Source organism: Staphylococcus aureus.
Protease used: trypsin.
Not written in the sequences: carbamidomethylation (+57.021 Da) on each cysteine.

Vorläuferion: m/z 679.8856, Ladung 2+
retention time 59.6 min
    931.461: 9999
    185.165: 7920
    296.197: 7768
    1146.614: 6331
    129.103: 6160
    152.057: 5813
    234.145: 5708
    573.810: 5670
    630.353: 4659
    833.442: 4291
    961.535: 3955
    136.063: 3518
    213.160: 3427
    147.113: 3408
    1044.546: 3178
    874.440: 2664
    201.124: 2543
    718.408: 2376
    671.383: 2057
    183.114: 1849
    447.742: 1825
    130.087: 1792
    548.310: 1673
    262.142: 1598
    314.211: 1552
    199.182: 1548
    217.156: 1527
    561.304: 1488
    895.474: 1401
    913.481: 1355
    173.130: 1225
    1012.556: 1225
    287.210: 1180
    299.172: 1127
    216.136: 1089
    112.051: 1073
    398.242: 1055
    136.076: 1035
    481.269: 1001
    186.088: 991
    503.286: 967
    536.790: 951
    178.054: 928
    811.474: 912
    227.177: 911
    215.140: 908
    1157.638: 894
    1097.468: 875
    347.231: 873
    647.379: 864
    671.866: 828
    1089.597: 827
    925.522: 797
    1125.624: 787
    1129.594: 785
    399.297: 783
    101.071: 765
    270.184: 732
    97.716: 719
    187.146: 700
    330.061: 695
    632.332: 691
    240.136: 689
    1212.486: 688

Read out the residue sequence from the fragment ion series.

The precursor, m/z 679.8856 with charge state 2+, has neutral mass 1357.757 Da.

y ladder as read from the C-terminus, with water plus a proton (19.018) as the base:
y1 147.113: +128.095 = K
y2 234.145: +87.032 = S
y3 347.231: +113.086 = L/I
y5 548.310: +201.079 = a gap that could be N + S
y6 647.379: +99.069 = V
y7 718.408: +71.029 = A
y8 833.442: +115.034 = D
y9 961.535: +128.093 = K
y10 1089.597: +128.062 = Q
y11 1146.614: +57.017 = G
Difference between MH+ and the last y ion: 212.15 = a gap that could be L/I + V

b fragments, read from the N-terminus, starting with one proton (1.007):
b2 213.160: +212.153 = a gap that could be L/I + V
b3 270.184: +57.024 = G
b4 398.242: +128.058 = Q
b(n) 811.474: +413.232 = residues left unassigned
b(n) 925.522: +114.048 = N
b(n) 1012.556: +87.034 = S
b(n) 1125.624: +113.068 = L/I
Step from the final b ion to the whole peptide (MH+ - H2O): 215.13 = a gap that could be K + S

What the steps support is [212.153]GQKDAVNSLSK; they leave the rest open. Read L as L or I.

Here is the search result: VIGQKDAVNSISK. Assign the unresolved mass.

- VI: calculated 212.152, observed 212.153
Calculated mass 1357.757 Da; observed 1357.757 Da.

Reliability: near certain, 99%
Assigned peaks: 147.11 y1+, 234.15 y2+, 347.23 y3+, 548.31 y5+, 647.38 y6+, 718.41 y7+, 833.44 y8+, 961.54 y9+, 481.27 y9++, 1089.60 y10+, 1146.61 y11+, 573.81 y11++, 630.35 y12++, 213.16 b2+, 270.18 b3+, 398.24 b4+, 811.47 b8+, 925.52 b9+, 1012.56 b10+, 1125.62 b11+, 129.10 y1-H2O+, 130.09 y1-NH3+, 216.14 y2-H2O+, 536.79 y10-NH3++, 1129.59 y11-NH3+, 185.17 a2+, 671.38 precursor-NH3++, 173.13 int SI-CO, 183.11 int SI-H2O, 186.09 int GQ, 201.12 int SI, 299.17 int IGQ, 101.07 imm Q